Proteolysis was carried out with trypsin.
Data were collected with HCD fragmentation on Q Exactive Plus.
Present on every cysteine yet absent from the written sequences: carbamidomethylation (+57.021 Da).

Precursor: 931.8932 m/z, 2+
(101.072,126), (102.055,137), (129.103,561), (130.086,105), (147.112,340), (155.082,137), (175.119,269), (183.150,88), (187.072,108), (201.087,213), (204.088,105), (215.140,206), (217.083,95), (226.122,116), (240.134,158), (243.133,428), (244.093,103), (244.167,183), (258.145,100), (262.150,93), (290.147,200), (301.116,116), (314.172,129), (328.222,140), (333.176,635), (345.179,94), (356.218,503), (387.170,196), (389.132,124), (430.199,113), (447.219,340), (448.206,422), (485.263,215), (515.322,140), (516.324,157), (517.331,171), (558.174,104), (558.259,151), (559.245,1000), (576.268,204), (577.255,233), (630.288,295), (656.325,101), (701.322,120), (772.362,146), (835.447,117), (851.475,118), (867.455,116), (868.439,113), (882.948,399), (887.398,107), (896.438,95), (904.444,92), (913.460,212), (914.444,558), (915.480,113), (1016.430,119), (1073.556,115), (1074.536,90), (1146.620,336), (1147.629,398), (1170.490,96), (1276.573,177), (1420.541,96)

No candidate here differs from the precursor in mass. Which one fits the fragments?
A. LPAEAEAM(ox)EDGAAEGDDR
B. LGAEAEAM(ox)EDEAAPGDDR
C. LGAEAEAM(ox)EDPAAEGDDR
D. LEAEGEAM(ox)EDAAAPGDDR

Answer D: LEAEGEAM(ox)EDAAAPGDDR.

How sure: 99%
Fragment assignments: imm. E at 102.055, y_1 at 175.119, a_2 at 215.140, int. AAP at 240.134, b_2 at 243.133, y_2 at 290.147, b_3 at 314.172, y_3-H2O at 387.170, y_5 at 559.245, y_6 at 630.288, y_7 at 701.322, y_8 at 772.362, y_9 at 887.398, y_10 at 1016.430, y_14 at 1420.541